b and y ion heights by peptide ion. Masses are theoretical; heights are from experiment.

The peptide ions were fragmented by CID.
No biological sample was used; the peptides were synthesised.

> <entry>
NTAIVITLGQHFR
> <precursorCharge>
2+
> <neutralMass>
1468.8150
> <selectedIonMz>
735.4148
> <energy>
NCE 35
  216.098  78 [b2]
  287.135  120 [b3]
  322.187  312 [y2]
  379.209  31 [y6²⁺]
  400.219  278 [b4]
  459.246  217 [y3]
  486.275  60 [y8²⁺]
  499.287  235 [b5]
  587.305  280 [y4]
  592.351  166 [y10²⁺]
  612.372  249 [b6]
  627.870  1000 [y11²⁺]
  644.326  741 [y5]
  648.359  132 [b12²⁺]
  678.393  424 [y12²⁺]
  713.419  824 [b7]
  757.410  305 [y6]
  826.503  114 [b8]
  858.458  710 [y7]
  883.525  90 [b9]
  971.542  591 [y8]
  1011.583  41 [b10]
  1070.611  598 [y9]
  1148.642  122 [b11]
  1183.695  208 [y10]
  1254.732  40 [y11]
  1295.711  286 [b12]

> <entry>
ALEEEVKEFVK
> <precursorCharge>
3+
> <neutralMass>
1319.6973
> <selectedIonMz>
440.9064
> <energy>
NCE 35
  147.113  1 [y1]
  185.128  56 [b2]
  197.128  1 [y3²⁺]
  246.181  1 [y2]
  314.171  3 [b3]
  325.697  2 [y5²⁺]
  375.231  33 [y6²⁺]
  393.250  2 [y3]
  400.213  1 [b7²⁺]
  443.214  1 [b4]
  464.735  1 [b8²⁺]
  504.274  31 [y8²⁺]
  522.292  4 [y4]
  538.269  1 [b9²⁺]
  568.795  1000 [y9²⁺]
  572.256  5 [b5]
  587.803  1 [b10²⁺]
  625.337  100 [y10²⁺]
  650.387  2 [y5]
  671.325  1 [b6]
  749.456  1 [y6]
  878.498  1 [y7]
  928.462  1 [b8]
  1007.541  1 [y8]
  1075.531  1 [b9]

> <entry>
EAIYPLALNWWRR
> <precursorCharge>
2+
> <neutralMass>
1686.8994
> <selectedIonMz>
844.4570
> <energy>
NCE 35
  314.171  62 [b3]
  331.220  15 [y2]
  477.234  31 [b4]
  501.275  31 [y7²⁺]
  517.299  14 [y3]
  574.287  131 [b5]
  606.343  140 [y9²⁺]
  687.371  193 [b6]
  687.875  193 [y10²⁺]
  703.379  68 [y4]
  744.417  87 [y11²⁺]
  757.401  62 [b12²⁺]
  758.408  84 [b7]
  779.936  1000 [y12²⁺]
  817.422  315 [y5]
  871.492  44 [b8]
  930.506  23 [y6]
  985.535  73 [b9]
  1001.543  29 [y7]
  1114.627  29 [y8]
  1171.615  14 [b10]
  1211.680  104 [y9]
  1357.694  48 [b11]
  1513.795  101 [b12]

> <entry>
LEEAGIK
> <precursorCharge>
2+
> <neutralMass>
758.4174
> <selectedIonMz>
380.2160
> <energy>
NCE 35
  147.113  50 [y1]
  243.134  362 [b2]
  259.153  13 [y5²⁺]
  260.197  8 [y2]
  317.218  7 [y3]
  323.674  20 [y6²⁺]
  372.177  305 [b3]
  388.255  52 [y4]
  443.214  14 [b4]
  500.235  134 [b5]
  517.298  1000 [y5]
  613.319  43 [b6]
  646.341  241 [y6]

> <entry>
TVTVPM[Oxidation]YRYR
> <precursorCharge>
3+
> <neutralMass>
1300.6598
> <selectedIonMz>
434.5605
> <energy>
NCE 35
  175.119  5 [y1]
  201.123  85 [b2]
  302.171  7 [b3]
  329.177  2 [y4²⁺]
  338.182  1 [y2]
  401.239  7 [b4]
  451.221  62 [y6²⁺]
  494.283  6 [y3]
  498.292  1 [b5]
  500.755  22 [y7²⁺]
  551.279  1000 [y8²⁺]
  564.281  2 [b9²⁺]
  600.813  8 [y9²⁺]
  657.347  2 [y4]
  901.435  1 [y6]

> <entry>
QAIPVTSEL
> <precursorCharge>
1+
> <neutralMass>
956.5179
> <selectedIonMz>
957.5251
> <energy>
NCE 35
  313.187  16 [b3]
  348.177  3 [y3]
  410.240  2 [b4]
  449.224  41 [y4]
  509.308  40 [b5]
  548.293  4 [y5]
  610.356  33 [b6]
  645.345  1000 [y6]
  697.388  43 [b7]
  758.429  101 [y7]
  826.430  126 [b8]
  829.467  2 [y8]

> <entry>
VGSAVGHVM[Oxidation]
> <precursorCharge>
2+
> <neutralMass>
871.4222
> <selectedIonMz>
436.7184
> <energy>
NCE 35
  157.097  139 [b2]
  166.053  106 [y1]
  230.105  1 [y4²⁺]
  244.129  96 [b3]
  265.122  75 [y2]
  279.639  49 [y5²⁺]
  304.661  4 [b7²⁺]
  315.157  214 [y6²⁺]
  315.166  214 [b4]
  354.195  17 [b8²⁺]
  358.673  325 [y7²⁺]
  387.184  121 [y8²⁺]
  402.181  52 [y3]
  414.235  526 [b5]
  459.202  1000 [y4]
  471.256  18 [b6]
  558.270  585 [y5]
  608.315  65 [b7]
  629.308  185 [y6]
  707.383  125 [b8]
  716.340  384 [y7]
  773.361  231 [y8]

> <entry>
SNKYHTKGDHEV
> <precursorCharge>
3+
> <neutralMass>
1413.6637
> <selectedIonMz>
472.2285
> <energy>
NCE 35
  202.082  178 [b2]
  247.124  43 [b4²⁺]
  247.129  43 [y2]
  315.653  122 [b5²⁺]
  330.177  152 [b3]
  342.669  97 [y6²⁺]
  384.188  305 [y3]
  393.193  419 [y7²⁺]
  430.225  185 [b7²⁺]
  461.723  377 [y8²⁺]
  516.249  158 [b9²⁺]
  543.254  461 [y9²⁺]
  556.236  338 [y5]
  584.778  1000 [b10²⁺]
  607.302  828 [y10²⁺]
  630.299  165 [b5]
  649.300  532 [b11²⁺]
  664.323  45 [y11²⁺]
  684.331  22 [y6]
  731.347  31 [b6]
  785.379  99 [y7]

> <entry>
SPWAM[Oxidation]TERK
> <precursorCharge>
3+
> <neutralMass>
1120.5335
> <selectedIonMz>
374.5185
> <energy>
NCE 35
  147.113  5 [y1]
  152.111  16 [y2²⁺]
  185.092  81 [b2]
  216.632  1 [y3²⁺]
  267.156  3 [y4²⁺]
  303.214  21 [y2]
  340.673  20 [y5²⁺]
  371.171  1 [b3]
  376.192  6 [y6²⁺]
  432.257  5 [y3]
  442.208  8 [b4]
  469.232  1000 [y7²⁺]
  488.221  12 [b8²⁺]
  517.758  167 [y8²⁺]
  533.304  18 [y4]
  589.244  1 [b5]
  680.340  5 [y5]
  690.292  1 [b6]
  751.377  3 [y6]
  819.334  3 [b7]

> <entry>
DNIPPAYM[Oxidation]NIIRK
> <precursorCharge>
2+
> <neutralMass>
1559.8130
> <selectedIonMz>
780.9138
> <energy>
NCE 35
  230.077  22 [b2]
  303.214  5 [y2]
  343.161  17 [b3]
  416.298  7 [y3]
  440.214  3 [b4]
  477.266  2 [y7²⁺]
  512.784  1 [y8²⁺]
  529.382  10 [y4]
  537.267  12 [b5]
  561.310  14 [y9²⁺]
  608.304  7 [b6]
  609.837  1000 [y10²⁺]
  643.425  7 [y5]
  666.379  47 [y11²⁺]
  723.400  136 [y12²⁺]
  790.460  8 [y6]
  918.403  2 [b8]
  953.524  22 [y7]
  1024.561  5 [y8]
  1032.446  2 [b9]
  1121.614  61 [y9]
  1145.530  3 [b10]
  1218.666  165 [y10]
  1258.614  4 [b11]
  1331.750  1 [y11]
  1414.715  5 [b12]

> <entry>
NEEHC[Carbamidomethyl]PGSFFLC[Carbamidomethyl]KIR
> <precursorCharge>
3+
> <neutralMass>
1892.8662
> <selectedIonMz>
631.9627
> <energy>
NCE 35
  244.093  208 [b2]
  255.601  30 [b4²⁺]
  288.203  163 [y2]
  335.616  32 [b5²⁺]
  345.210  185 [y5²⁺]
  373.135  178 [b3]
  384.142  53 [b6²⁺]
  412.653  60 [b7²⁺]
  416.298  262 [y3]
  418.744  217 [y6²⁺]
  456.169  156 [b8²⁺]
  492.278  103 [y7²⁺]
  510.194  221 [b4]
  529.703  218 [b9²⁺]
  564.305  77 [y9²⁺]
  576.329  615 [y4]
  659.780  84 [b11²⁺]
  670.225  434 [b5]
  689.413  384 [y5]
  761.376  662 [y12²⁺]
  767.278  46 [b6]
  803.842  286 [b13²⁺]
  824.299  81 [b7]
  825.898  1000 [y13²⁺]
  836.481  282 [y6]
  860.385  188 [b14²⁺]
  890.419  223 [y14²⁺]
  911.331  64 [b8]
  983.549  89 [y7]
  1058.400  79 [b9]
  1070.582  37 [y8]
  1127.603  11 [y9]
  1205.468  63 [b10]
  1224.656  49 [y10]
  1318.552  26 [b11]
  1384.686  14 [y11]

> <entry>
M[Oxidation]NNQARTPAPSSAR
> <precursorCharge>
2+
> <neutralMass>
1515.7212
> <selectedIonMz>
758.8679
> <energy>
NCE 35
  246.156  59 [y2]
  262.086  42 [b2]
  343.185  21 [y7²⁺]
  376.129  67 [b3]
  420.220  45 [y4]
  471.759  46 [y9²⁺]
  504.187  111 [b4]
  517.273  458 [y5]
  571.307  133 [y11²⁺]
  636.294  35 [b12²⁺]
  685.350  1000 [y13²⁺]
  685.363  1000 [y7]
  731.325  404 [b6]
  786.410  773 [y8]
  832.373  332 [b7]
  942.512  47 [y9]
  1000.463  325 [b9]
  1013.549  39 [y10]
  1184.548  68 [b11]
  1255.650  20 [y12]
  1271.580  70 [b12]
  1342.617  401 [b13]